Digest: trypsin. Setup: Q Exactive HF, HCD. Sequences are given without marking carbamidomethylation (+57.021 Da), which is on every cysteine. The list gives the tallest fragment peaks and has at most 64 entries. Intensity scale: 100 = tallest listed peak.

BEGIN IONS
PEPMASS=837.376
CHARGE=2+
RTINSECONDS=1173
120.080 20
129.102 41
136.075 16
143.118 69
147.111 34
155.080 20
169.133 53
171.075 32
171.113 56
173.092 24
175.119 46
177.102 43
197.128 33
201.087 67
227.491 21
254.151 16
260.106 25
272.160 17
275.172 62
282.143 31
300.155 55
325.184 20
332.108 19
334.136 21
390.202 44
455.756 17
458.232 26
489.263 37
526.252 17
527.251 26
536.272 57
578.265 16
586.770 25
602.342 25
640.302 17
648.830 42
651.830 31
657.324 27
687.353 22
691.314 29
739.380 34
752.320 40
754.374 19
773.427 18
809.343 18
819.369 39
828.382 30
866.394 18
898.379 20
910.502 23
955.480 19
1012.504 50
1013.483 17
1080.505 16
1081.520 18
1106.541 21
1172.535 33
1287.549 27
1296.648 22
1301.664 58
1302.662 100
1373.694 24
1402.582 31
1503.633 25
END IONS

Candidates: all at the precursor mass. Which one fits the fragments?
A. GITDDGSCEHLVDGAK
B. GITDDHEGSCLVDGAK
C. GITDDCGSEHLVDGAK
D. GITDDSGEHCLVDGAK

Chosen: C (GITDDCGSEHLVDGAK). b and y ions with a match: 13 for A, 13 for B, 15 for C and 13 for D.

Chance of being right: 99%
Assignments: y1 +K 147.111; y3 +GA 275.172; y4 +D 390.202; y5 +V 489.263; y6 +L 602.342; y9 +SEH 955.480; y10 +G 1012.504; y11 +C 1172.535; y11++ 586.770; y12 +D 1287.549; y13 +D 1402.582; y14 +T 1503.633; y14++ 752.320; b2 +GI 171.113; b3 +T 272.160; y1-H2O 129.102; y11-NH3++ 578.265; b3-H2O 254.151; a2 143.118; precursor-H2O++ 828.382; internal TDD 332.108